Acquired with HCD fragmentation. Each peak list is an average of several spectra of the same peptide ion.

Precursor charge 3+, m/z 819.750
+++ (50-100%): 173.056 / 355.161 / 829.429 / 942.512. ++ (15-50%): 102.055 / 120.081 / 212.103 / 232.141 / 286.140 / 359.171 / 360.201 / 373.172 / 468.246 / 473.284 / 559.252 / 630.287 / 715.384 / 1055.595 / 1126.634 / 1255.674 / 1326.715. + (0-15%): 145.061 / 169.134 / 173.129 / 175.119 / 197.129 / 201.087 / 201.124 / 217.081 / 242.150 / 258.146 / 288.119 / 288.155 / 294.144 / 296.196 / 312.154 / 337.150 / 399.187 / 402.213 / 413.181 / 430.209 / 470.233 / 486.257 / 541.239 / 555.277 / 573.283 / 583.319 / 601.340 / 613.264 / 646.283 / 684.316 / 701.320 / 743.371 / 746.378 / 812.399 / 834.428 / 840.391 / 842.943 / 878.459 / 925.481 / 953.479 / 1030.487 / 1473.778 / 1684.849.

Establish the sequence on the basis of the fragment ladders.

The precursor is at m/z 819.750, its charge is 3+, and its neutral mass is 2456.228 Da.

y series, C-terminal residue first, counted from water plus a proton (19.018):
y1 175.119: +156.101 = R
y2 232.141: +57.022 = G
y3 360.201: +128.060 = Q
y4 473.284: +113.083 = L/I
y5 601.340: +128.056 = Q
y6 715.384: +114.044 = N
y7 829.429: +114.045 = N
y8 942.512: +113.083 = L/I
y9 1055.595: +113.083 = L/I
y10 1126.634: +71.039 = A
y11 1255.674: +129.040 = E
y12 1326.715: +71.041 = A
y13 1473.778: +147.063 = F
From the end of the y ladder to the whole peptide (MH+): 983.46 = a gap, not read here

b ladder as read from the N-terminus, with a proton (1.007) as the base:
b? 173.056: +172.049 = a gap that may be D + G (this step gives no order)
b? 286.140: +113.084 = L/I
b? 373.172: +87.032 = S
b? 486.257: +113.085 = L/I
b? 573.283: +87.026 = S

Across the two ladders, b 573.283 to the complement of y 1473.778: 411.18 = a gap, not read here

These steps get as far as <gap 172.049>LSLS<gap 411.18>FAEALLNNQLQGR, leaving the gaps open. L = Leu or Ile.

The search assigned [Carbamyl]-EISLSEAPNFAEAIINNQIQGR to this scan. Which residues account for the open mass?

172.049 Da is [Carbamyl]-E, whose residues add up to 172.048.
411.18 Da is EAPN, whose residues add up to 411.175.
Total: 2456.230 Da calculated, 2456.228 Da from the precursor.

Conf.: very strong, 99%
Fragment matches: 102.055 is Imm-E | 120.081 is Imm-F | 145.061 is a1 | 173.056 is b1 | 173.129 is internal IS-CO | 175.119 is y1 | 201.087 is internal EA | 201.124 is internal IS | 212.103 is internal PN | 217.081 is internal SE | 232.141 is y2 | 242.150 is internal QI | 258.146 is a2 | 286.140 is b2 | 288.119 is internal SEA | 288.155 is internal SLS | 355.161 is b3-H2O | 359.171 is internal PNF | 360.201 is y3 | 373.172 is b3 | 430.209 is internal APNF | 468.246 is b4-H2O | 470.233 is internal INNQ | 473.284 is y4 | 486.257 is b4 | 555.277 is b5-H2O | 559.252 is internal PNFAE | 573.283 is b5 | 601.340 is y5 | 630.287 is internal PNFAEA | 684.316 is b6-H2O | 715.384 is y6 | 812.399 is y7-NH3 | 829.429 is y7 | 834.428 is y15-NH3²⁺ | 842.943 is y15²⁺ | 878.459 is y16²⁺ | 925.481 is y8-NH3 | 942.512 is y8 | 1055.595 is y9 | 1126.634 is y10 | 1255.674 is y11 | 1326.715 is y12 | 1473.778 is y13